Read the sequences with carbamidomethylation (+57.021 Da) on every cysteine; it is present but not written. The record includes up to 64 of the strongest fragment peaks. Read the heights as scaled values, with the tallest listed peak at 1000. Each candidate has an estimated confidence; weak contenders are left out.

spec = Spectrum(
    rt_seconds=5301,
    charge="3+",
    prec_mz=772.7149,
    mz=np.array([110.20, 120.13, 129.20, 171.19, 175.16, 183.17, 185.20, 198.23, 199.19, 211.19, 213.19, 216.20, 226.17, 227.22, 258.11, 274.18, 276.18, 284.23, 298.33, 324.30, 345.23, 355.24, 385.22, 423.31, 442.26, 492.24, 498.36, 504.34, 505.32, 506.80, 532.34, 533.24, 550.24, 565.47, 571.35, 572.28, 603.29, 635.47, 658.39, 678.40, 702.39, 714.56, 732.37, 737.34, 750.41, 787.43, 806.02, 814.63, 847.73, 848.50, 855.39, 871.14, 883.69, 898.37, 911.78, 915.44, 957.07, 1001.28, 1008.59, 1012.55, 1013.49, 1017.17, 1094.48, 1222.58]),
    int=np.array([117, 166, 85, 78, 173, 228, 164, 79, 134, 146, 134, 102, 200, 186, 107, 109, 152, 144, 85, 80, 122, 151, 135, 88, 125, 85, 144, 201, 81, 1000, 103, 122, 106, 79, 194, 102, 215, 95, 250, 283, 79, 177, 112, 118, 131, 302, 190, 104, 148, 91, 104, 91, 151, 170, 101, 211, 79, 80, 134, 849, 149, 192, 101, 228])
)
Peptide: GAM[+15.9949]LDVFSQEPLPQESPLWR [very strong]
Mods: oxidation on M3
Elemental formula: C104H158N26O32S
Monoisotopic mass: 2315.1256 Da
Mass error: -1.2 ppm
Matched intensity: 45%
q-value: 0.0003
Residues whose order the peaks leave open: G1-A2, L4-D5, S8-E10, P11-L12, P17-W19
Peak annotations: 506.80 -> y8^2+, 1012.55 -> y8, 787.43 -> y6, 658.39 -> y5, 1222.58 -> y10, 603.29 -> b6, 915.44 -> y7, 504.34 -> b5, 571.35 -> y4, 175.16 -> y1, 120.13 -> imm F, 276.18 -> b3, 1013.49 -> y8 isotope, 750.41 -> b7, 732.37 -> b7-H2O, 258.11 -> b3-H2O, 1094.48 -> b10, 129.20 -> b2, 505.32 -> b5 isotope

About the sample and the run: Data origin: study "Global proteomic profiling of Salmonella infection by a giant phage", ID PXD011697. Sample origin: Salmonella phage SPN3US. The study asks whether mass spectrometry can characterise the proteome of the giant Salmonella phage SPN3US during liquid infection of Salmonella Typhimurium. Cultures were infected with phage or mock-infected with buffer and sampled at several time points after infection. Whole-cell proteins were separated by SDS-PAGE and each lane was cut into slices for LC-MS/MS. Conditions of this sample: material: cells; medium: M9CA medium with glucose. Proteins were digested with trypsin. What were the spectra measured on? Orbitrap Fusion Lumos. Fragment tolerance: 0.5 m/z.